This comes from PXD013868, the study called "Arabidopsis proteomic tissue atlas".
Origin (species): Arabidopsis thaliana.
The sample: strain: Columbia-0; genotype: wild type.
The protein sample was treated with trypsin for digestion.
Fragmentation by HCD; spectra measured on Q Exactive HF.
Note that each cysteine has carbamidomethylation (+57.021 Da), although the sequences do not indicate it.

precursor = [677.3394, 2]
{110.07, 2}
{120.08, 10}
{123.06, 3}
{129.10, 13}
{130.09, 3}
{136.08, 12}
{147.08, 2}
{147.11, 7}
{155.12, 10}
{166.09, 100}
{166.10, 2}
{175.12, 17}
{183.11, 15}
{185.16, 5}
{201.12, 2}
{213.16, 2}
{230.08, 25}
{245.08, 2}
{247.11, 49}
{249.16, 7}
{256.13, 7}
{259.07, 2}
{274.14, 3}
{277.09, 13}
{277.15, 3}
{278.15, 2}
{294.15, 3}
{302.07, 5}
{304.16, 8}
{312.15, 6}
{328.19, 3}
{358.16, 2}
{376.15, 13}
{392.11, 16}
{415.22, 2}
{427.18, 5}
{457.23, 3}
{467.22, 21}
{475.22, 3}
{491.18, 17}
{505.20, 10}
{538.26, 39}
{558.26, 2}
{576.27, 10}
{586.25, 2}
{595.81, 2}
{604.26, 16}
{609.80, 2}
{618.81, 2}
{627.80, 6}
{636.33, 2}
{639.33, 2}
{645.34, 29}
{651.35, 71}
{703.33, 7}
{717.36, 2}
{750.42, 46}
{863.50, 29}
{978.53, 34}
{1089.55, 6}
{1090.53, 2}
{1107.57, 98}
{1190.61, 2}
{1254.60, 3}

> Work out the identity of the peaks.
136.08 is imm. Y | 175.12 is y1 | 183.11 is b2-64 | 185.16 is int LV-28 | 213.16 is int LV | 245.08 is int ED | 247.11 is b2 | 259.07 is int M[Oxidation]E-18 | 277.09 is int M[Oxidation]E | 304.16 is y2 | 312.15 is b3-64 | 328.19 is int DLV | 358.16 is int EDL | 376.15 is b3 | 392.11 is int M[Oxidation]ED | 427.18 is b4-64 | 457.23 is int EDLV | 467.22 is y3 | 491.18 is b4 | 505.20 is int M[Oxidation]EDL | 538.26 is y4 | 576.27 is a5 | 586.25 is b5-18 | 595.81 is y10-64(2+) | 604.26 is b5 | 627.80 is y10(2+) | 639.33 is b6-64 | 645.34 is parent-64(2+) | 651.35 is y5 | 703.33 is b6 | 750.42 is y6 | 863.50 is y7 | 978.53 is y8 | 1090.53 is y9-17 | 1107.57 is y9 | 1190.61 is y10-64 | 1254.60 is y10

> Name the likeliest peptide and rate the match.
- VM[Oxidation]EDLVLAYER [firm]

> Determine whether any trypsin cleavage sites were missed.
It has none.

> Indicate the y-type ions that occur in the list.
y1, y2, y3, y4, y5, y6, y7, y8, y9 and y10.

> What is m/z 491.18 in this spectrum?
The ion at m/z 491.18 is b4, corresponding to the first 4 residues (VMED), charge 1+.